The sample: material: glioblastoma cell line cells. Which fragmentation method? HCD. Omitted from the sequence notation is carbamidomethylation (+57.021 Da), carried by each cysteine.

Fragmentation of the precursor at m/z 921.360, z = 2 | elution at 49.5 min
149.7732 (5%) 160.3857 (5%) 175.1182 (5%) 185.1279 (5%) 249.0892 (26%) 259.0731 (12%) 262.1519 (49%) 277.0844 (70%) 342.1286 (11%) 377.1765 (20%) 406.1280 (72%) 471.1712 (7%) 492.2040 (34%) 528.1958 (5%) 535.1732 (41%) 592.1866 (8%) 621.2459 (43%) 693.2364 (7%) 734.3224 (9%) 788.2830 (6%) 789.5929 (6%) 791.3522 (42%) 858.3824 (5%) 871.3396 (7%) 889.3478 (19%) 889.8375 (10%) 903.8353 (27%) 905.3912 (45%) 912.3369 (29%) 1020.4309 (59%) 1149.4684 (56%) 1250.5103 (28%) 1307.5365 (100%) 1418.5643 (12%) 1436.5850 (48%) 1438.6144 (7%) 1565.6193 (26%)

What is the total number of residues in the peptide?
Residue count: 16.

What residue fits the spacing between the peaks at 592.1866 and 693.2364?
Observed 101.0498, residue mass 101.0477, matched to threonine (T).

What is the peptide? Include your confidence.
M[Oxidation]EEEGTEDNGLEDDSR
Confidence in the match: 99%

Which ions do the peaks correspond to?
175.1182 (y1+) | 249.0892 (a2+) | 259.0731 (b2-H2O+) | 262.1519 (y2+) | 277.0844 (b2+) | 342.1286 (b3-CH4SO+) | 377.1765 (y3+) | 406.1280 (b3+) | 471.1712 (b4-CH4SO+) | 492.2040 (y4+) | 528.1958 (b5-CH4SO+) | 535.1732 (b4+) | 592.1866 (b5+) | 621.2459 (y5+) | 693.2364 (b6+) | 734.3224 (y6+) | 791.3522 (y7+) | 889.3478 (precursor-CH4SO++) | 905.3912 (y8+) | 912.3369 (precursor-H2O++) | 1020.4309 (y9+) | 1149.4684 (y10+) | 1250.5103 (y11+) | 1307.5365 (y12+) | 1418.5643 (y13-H2O+) | 1436.5850 (y13+) | 1565.6193 (y14+)

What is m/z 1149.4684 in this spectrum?
m/z 1149.4684 is due to y10+, that is, the last 10 residues (EDNGLEDDSR), charge 1+.